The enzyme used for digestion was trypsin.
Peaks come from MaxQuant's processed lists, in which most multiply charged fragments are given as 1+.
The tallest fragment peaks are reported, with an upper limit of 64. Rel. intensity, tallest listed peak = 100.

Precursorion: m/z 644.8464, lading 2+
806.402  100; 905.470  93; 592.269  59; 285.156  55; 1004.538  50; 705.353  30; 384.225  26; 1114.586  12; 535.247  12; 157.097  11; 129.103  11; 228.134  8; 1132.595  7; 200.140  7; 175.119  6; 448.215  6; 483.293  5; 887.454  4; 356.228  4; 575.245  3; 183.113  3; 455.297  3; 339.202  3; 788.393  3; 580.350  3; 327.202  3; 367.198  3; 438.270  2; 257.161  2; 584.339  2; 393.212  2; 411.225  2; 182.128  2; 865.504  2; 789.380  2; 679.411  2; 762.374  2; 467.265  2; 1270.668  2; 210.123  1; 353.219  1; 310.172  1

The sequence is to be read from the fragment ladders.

In neutral form, the 2+ precursor at m/z 644.8464 has a mass of 1287.678 Da.

y series read C-terminus first; origin at water plus a proton (19.018):
y1 175.119: +156.101 = R
y ion 448.215: +273.096 = possibly C(+57.02) + L/I, or S + W (order not shown)
y ion 535.247: +87.032 = S
y ion 592.269: +57.022 = G
y ion 705.353: +113.084 = L/I
y ion 806.402: +101.049 = T
y ion 905.470: +99.068 = V
y ion 1004.538: +99.068 = V
y ion 1132.595: +128.057 = Q
MH+ minus the last y ion: 156.09 = possibly R, or G + V (order not shown)

From the N-terminus, the b series, with one proton (1.007) as its origin:
b ion 157.097: +156.090 = possibly R, or G + V (order not shown)
b ion 285.156: +128.059 = Q
b ion 384.225: +99.069 = V
b ion 483.293: +99.068 = V
b ion 584.339: +101.046 = T

The steps fix {156.090}QVVTLGS{273.096}R, where a mass stands for residues that they leave open. L stands for leucine or isoleucine, which have the same mass.

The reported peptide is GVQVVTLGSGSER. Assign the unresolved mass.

The gap of 156.090 is GV, calculated 156.090.
The gap of 273.096 is GSE, calculated 273.096.
Total: 1287.678 Da calculated, 1287.678 Da from the precursor.

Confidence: 0.99
Peak annotations:
mz,ion
806.402,y8
905.470,y9
592.269,y6
285.156,b3
1004.538,y10
705.353,y7
384.225,b4
535.247,y5
157.097,b2
129.103,a2
228.134,int(VQ)
1132.595,y11
200.140,int(VQ-CO)
175.119,y1
448.215,y4
483.293,b5
887.454,y9-H2O
356.228,a4
575.245,y6-NH3
455.297,a5
788.393,y8-H2O
327.202,int(VQV)
367.198,b4-NH3
257.161,a3
584.339,b6
789.380,y8-NH3
679.411,b7-H2O